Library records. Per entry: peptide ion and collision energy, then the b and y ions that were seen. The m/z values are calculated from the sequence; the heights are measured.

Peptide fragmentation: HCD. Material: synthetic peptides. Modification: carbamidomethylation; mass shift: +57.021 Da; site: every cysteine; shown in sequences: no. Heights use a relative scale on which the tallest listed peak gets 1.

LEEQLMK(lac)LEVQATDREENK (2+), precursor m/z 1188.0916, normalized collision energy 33
147.113[0.40] y1
243.134[0.64] b2
500.235[0.51] b4
613.319[0.26] b5
675.342[0.34] y5
962.454[0.32] y8
1090.512[0.48] y9
1189.581[0.46] y10
1318.623[1.00] y11
1431.707[1.00] y12
1631.823[0.60] y13
1762.864[0.42] y14

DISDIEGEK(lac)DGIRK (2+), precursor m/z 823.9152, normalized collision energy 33
147.113[0.08] y1
229.118[0.61] b2
303.214[0.08] y2
316.150[0.17] b3
431.177[0.56] b4
473.319[0.41] y4
487.767[0.04] y8²⁺
544.261[0.08] b5
552.288[0.07] y9²⁺
588.346[0.14] y5
608.830[0.17] y10²⁺
666.344[0.07] y11²⁺
673.304[0.03] b6
709.860[0.32] y12²⁺
766.402[0.07] y13²⁺
788.462[0.20] y6
917.505[0.12] y7
974.527[0.85] y8
1103.569[1.00] y9
1216.653[0.21] y10
1331.680[0.18] y11
1418.712[0.33] y12

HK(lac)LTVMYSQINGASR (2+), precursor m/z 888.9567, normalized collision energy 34
175.119[0.17] y1
338.182[1.00] b2
373.201[0.05] y7²⁺
390.210[0.07] y4
451.266[0.11] b3
504.252[0.07] y5
552.314[0.06] b4
617.337[0.05] y6
651.382[0.06] b5
745.395[0.06] y7
782.423[0.06] b6
832.427[0.14] y8
995.490[0.29] y9
1126.531[0.47] y10
1225.599[0.24] y11
1326.647[0.48] y12
1439.731[0.86] y13
1639.847[0.18] y14

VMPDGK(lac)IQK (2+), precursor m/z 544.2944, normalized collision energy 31
147.113[0.13] y1
231.116[0.16] b2
275.171[0.05] y2
380.714[0.01] y6²⁺
388.255[0.06] y3
429.240[1.00] y7²⁺
494.760[0.07] y8²⁺
588.372[0.01] y4
645.393[0.25] y5
700.333[0.01] b6
760.420[0.23] y6
857.473[0.78] y7
941.476[0.01] b8
988.513[0.01] y8